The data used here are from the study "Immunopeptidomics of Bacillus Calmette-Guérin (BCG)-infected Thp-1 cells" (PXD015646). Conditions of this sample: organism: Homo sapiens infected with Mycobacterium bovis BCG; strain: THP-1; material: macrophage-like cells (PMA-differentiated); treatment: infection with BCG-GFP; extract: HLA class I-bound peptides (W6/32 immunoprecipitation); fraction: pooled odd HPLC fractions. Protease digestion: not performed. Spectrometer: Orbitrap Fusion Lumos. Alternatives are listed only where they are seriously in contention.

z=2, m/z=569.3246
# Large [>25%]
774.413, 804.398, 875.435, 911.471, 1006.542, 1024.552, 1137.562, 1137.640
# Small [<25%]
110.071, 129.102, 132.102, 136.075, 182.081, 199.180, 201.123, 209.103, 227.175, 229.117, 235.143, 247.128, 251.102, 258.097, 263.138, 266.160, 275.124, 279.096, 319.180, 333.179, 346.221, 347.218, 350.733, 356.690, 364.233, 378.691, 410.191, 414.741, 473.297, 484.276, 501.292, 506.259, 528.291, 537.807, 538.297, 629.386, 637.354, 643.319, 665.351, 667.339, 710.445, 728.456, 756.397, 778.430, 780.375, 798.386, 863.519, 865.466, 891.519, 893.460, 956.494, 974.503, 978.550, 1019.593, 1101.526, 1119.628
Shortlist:
* ILHHKVYDL (99%)
PTMs: none | Elemental formula: C54H84N14O13 | Error: +0.4 ppm | Backbone bonds with an ion: 8 of 8 | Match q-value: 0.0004 | Order not fixed by the main ion series: none
Interpreted peaks: 110.07 (imm H), 132.10 (y1), 136.08 (imm Y), 199.18 (a2), 227.18 (b2), 229.12 (y2-H2O), 235.14 (int(VY-CO)), 247.13 (y2), 251.10 (int(YD-CO)), 263.14 (int(VY)), 266.16 (int(HK)), 275.12 (int(HH)), 279.10 (int(YD)), 319.18 (y5 2+), 346.22 (b3-H2O), 364.23 (b3), 410.19 (y3), 473.30 (a4), 501.29 (b4), 506.26 (int(KVYD)), 528.29 (int(HKVY)), 629.39 (b5), 637.35 (y5), 710.45 (b6-H2O), 728.46 (b6), 756.40 (y6-H2O), 774.41 (y6), 863.52 (a7), 891.52 (b7), 893.46 (y7-H2O), 911.47 (y7), 978.55 (a8), 1006.54 (b8), 1024.55 (y8), 1137.64 (precursor)